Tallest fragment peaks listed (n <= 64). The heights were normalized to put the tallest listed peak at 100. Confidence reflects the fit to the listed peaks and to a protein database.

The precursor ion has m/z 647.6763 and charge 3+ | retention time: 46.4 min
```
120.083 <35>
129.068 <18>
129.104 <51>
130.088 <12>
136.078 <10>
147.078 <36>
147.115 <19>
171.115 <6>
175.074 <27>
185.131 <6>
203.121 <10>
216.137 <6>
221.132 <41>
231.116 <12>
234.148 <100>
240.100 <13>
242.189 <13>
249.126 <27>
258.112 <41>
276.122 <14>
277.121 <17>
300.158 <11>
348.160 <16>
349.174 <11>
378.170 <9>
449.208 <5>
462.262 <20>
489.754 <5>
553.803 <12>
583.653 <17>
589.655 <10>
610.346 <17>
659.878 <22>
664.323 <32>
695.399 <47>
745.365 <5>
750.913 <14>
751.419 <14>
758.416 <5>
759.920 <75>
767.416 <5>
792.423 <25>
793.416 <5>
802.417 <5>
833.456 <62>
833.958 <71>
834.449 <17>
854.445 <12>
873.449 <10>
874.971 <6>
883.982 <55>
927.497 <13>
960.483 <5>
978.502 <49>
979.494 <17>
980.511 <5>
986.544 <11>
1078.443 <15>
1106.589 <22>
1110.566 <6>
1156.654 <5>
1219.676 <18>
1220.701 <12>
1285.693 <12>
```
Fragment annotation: 147.115 -> y1 +K, 234.148 -> y2 +S, 349.174 -> y3 +D, 462.262 -> y4 +L, 664.323 -> y6 +SD, 792.423 -> y7 +K, 978.502 -> y8 +W, 489.754 -> y8++, 1106.589 -> y9 +K, 553.803 -> y9++, 1219.676 -> y10 +L, 610.346 -> y10++, 659.878 -> y11++ +V, 695.399 -> y12++ +A, 759.920 -> y13++ +E, 833.456 -> y14++ +F, 883.982 -> y15++ +T, 589.655 -> y15+++, 927.497 -> y16++ +S, 175.074 -> b2 +SS, 276.122 -> b3 +T, 854.445 -> b15++, 129.104 -> y1-H2O, 130.088 -> y1-NH3, 216.137 -> y2-H2O, 960.483 -> y8-H2O, 750.913 -> y13-H2O++, 874.971 -> y15-H2O++, 258.112 -> b3-H2O, 147.078 -> a2, 171.115 -> internal-AV, 221.132 -> internal-TF-CO, 231.116 -> internal-TF-H2O, 242.189 -> internal-LK, 249.126 -> internal-TF, 277.121 -> internal-FE, 300.158 -> internal-EAV, 348.160 -> internal-FEA, 378.170 -> internal-TFE, 449.208 -> internal-TFEA, 120.083 -> immonium F, 751.419 -> y13-H2O++ M+1, 833.958 -> y14++ M+1
ID: SSTFEAVLKWKSDLDSK
P(correct): 0.99
Other candidates: n/a
Modified residues: none | Theoretical neutral mass: 1939.9891 Da | Mass error: +9.2 ppm | Share of listed intensity explained: 84% | Source protein: Ras-related protein Rab-32 (RAB32, Q13637) | Organism: Homo sapiens | Residues the ladder does not order: S12-D13

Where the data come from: The sample was sourced from Homo sapiens. The peptides result from digestion with trypsin. Peptide fragmentation: HCD.